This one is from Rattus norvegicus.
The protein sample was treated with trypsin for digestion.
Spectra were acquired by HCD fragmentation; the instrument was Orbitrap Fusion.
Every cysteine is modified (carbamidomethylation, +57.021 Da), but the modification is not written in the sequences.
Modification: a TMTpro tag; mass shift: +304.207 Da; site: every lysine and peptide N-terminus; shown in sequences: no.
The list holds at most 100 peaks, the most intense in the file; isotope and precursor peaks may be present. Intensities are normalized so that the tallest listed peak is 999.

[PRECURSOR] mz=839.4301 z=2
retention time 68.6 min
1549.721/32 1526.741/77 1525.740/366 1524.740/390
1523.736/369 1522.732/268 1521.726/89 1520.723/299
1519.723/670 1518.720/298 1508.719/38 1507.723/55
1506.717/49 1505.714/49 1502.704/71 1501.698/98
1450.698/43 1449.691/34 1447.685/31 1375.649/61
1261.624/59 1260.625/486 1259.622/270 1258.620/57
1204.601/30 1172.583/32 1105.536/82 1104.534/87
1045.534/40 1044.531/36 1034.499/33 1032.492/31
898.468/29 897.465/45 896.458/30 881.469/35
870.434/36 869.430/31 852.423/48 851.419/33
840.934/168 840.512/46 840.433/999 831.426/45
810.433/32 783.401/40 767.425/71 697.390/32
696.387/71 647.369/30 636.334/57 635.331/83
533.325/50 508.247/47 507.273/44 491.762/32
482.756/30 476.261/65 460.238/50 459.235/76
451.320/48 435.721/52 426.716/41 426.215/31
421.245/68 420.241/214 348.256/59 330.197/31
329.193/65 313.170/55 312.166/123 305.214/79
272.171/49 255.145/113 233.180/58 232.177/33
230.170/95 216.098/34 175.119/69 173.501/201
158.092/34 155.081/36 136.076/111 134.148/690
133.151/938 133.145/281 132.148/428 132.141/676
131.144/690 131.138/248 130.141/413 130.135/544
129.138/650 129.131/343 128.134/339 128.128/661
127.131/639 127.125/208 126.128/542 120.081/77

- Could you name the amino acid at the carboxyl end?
  Arginine [R].

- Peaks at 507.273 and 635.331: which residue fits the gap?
  The difference is 128.058, which corresponds to glutamine (Q), residue mass 128.059.

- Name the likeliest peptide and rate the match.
  DSQFSYAVFGPR (99%)

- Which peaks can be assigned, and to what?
  175.12 → y1
272.17 → y2
329.19 → y3
476.26 → y4
896.46 → y8
1258.62 → y11
420.24 → b1
507.27 → b2
635.33 → b3
869.43 → b5
1032.49 → b6
158.09 → y1-NH3
255.15 → y2-NH3
312.17 → y3-NH3
459.24 → y4-NH3
851.42 → b5-H2O
120.08 → F immonium
136.08 → Y immonium
305.21 → tag ion
126.13 → tag reporter
127.13 → tag reporter
127.13 → tag reporter
128.13 → tag reporter
128.13 → tag reporter
129.13 → tag reporter
129.14 → tag reporter
130.14 → tag reporter
130.14 → tag reporter
131.14 → tag reporter
131.14 → tag reporter
132.14 → tag reporter
132.15 → tag reporter
133.15 → tag reporter
133.15 → tag reporter
134.15 → tag reporter
313.17 → y3-NH3 isotope
330.20 → y3 isotope
421.25 → b1 isotope
460.24 → y4-NH3 isotope
636.33 → b3 isotope